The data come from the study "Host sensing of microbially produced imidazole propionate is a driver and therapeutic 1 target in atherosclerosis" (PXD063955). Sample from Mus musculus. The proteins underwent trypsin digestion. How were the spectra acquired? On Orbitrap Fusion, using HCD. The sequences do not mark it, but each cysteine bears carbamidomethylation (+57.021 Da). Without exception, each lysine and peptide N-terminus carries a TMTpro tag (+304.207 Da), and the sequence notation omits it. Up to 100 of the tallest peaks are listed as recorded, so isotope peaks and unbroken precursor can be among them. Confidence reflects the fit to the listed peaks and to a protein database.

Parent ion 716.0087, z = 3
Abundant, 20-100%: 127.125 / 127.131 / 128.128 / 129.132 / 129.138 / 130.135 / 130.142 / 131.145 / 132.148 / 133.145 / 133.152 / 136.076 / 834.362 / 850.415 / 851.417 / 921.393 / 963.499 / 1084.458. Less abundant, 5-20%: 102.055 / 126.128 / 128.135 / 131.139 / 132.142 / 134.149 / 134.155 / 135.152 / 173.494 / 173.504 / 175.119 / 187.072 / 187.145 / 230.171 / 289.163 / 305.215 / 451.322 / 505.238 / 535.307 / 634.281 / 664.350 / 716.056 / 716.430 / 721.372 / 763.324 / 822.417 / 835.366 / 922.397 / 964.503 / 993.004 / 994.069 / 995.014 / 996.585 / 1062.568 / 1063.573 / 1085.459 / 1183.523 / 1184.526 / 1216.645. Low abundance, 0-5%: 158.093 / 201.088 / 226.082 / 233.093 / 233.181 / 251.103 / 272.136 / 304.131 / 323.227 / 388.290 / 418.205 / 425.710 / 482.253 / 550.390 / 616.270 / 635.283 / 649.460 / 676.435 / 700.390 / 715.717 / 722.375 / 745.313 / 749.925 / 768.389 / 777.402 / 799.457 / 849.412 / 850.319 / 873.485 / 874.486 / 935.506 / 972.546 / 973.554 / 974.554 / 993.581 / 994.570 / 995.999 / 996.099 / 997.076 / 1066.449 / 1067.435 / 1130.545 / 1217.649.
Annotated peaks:
175.119 → y1 +R
289.163 → y2 +N
418.205 → y3 +E
505.238 → y4 +S
634.281 → y5 +E
763.324 → y6 +E
834.362 → y7 +A
921.393 → y8 +S
1084.458 → y9 +Y
1183.523 → y10 +V
535.307 → b2 +TE
664.350 → b3 +E
721.372 → b4 +G
850.415 → b5 +E
963.499 → b6 +I
1062.568 → b7 +V
158.093 → y1-NH3
272.136 → y2-NH3
616.270 → y5-H2O
745.313 → y6-H2O
1066.449 → y9-H2O
1067.435 → y9-NH3
822.417 → a5
935.506 → a6
187.072 → int(EG)
201.088 → int(AE)
233.093 → int(YS-H2O)
251.103 → int(YS)
102.055 → imm. E
136.076 → imm. Y
305.215 → tag ion
126.128 → reporter ion
127.125 → reporter ion
127.131 → reporter ion
128.128 → reporter ion
128.135 → reporter ion
129.132 → reporter ion
129.138 → reporter ion
130.135 → reporter ion
130.142 → reporter ion
131.139 → reporter ion
131.145 → reporter ion
132.142 → reporter ion
132.148 → reporter ion
133.145 → reporter ion
133.152 → reporter ion
134.149 → reporter ion
134.155 → reporter ion
135.152 → reporter ion
635.283 → y5 iso1
722.375 → b4 iso1
835.366 → y7 iso1
851.417 → b5 iso1
922.397 → y8 iso1
964.503 → b6 iso1
1063.573 → b7 iso1
1085.459 → y9 iso1
1184.526 → y10 iso1
Suggested sequence: TEEGEIVYSAEESENR [99%]
Modified residues: only the fixed ones; Molecular formula: C83[13C]7H141N21[15N]2O37; Error: +0.4 ppm; Matched intensity: 80%; Cleavages seen: 14 of 15; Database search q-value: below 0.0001; Neutral mass: 2145.004 Da